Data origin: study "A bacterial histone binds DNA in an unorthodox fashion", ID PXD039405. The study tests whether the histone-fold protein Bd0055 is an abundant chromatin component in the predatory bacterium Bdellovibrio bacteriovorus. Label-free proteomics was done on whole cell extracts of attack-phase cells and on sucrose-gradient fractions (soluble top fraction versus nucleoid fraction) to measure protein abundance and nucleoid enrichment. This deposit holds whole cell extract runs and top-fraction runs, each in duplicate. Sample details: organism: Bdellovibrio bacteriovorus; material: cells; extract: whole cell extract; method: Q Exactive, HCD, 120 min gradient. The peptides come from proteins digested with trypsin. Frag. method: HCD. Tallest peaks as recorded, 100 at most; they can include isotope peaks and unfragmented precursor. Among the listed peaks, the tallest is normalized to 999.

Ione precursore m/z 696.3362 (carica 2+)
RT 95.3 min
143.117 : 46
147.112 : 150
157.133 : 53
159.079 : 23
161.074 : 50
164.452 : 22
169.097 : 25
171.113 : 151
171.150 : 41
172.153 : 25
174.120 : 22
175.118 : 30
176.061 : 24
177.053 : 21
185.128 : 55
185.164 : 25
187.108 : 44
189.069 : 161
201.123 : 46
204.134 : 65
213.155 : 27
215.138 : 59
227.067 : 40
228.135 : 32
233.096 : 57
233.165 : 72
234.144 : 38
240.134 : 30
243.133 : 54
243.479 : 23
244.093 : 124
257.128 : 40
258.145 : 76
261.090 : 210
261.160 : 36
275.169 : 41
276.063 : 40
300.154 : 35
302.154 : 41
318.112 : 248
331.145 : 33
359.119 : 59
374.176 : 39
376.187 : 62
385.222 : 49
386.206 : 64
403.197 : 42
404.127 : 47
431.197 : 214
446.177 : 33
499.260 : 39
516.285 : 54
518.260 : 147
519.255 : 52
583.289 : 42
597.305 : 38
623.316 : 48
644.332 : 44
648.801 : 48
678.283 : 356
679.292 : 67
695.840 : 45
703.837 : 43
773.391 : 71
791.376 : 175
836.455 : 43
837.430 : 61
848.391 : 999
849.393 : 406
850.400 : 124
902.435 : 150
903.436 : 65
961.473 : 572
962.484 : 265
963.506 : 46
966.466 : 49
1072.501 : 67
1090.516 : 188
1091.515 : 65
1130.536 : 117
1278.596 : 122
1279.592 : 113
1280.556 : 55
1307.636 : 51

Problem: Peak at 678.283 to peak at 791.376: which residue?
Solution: The gap comes to 113.093. The residue that fits is leucine or isoleucine (L/I), residue mass 113.084.

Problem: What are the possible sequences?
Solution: LGMELGLC[Carbamidomethyl]DQQK
Posterior probability: 0.99

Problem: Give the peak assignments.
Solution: 147.11 [y1+] | 275.17 [y2+] | 518.26 [y4+] | 678.28 [y5+] | 791.38 [y6+] | 848.39 [y7+] | 961.47 [y8+] | 1090.52 [y9+] | 1278.60 [y11+] | 171.11 [b2+] | 302.15 [b3+] | 431.20 [b4+] | 258.15 [y2-NH3+] | 385.22 [y3-H2O+] | 386.21 [y3-NH3+] | 1072.50 [y9-H2O+] | 583.29 [b6-H2O+] | 143.12 [a2+] | 161.07 [GM-CO internal] | 189.07 [GM internal] | 215.14 [EL-CO internal] | 233.10 [ME-CO internal] | 243.13 [EL internal] | 244.09 [DQ internal] | 261.09 [ME internal] | 276.06 [C[Carbamidomethyl]D internal] | 300.15 [ELG internal] | 318.11 [GME internal] | 331.15 [GLC[Carbamidomethyl] internal] | 374.18 [MEL internal] | 679.29 [y5+ 13C] | 849.39 [y7+ 13C] | 850.40 [y7+ 13C2] | 962.48 [y8+ 13C] | 1091.52 [y9+ 13C] | 1279.59 [y11+ 13C]

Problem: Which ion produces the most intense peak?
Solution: Peak at m/z 848.391, assigned y7+: the last 7 residues (GLCDQQK), charge 1+.

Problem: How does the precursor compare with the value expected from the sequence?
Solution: The theoretical m/z is 696.3365, which gives an error of -0.4 ppm.

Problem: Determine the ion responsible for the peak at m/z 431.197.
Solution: Peak at m/z 431.197, assigned b4+: the first 4 residues (LGME), charge 1+.

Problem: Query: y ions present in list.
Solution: y1, y2, y4, y5, y6, y7, y8, y9 and y11.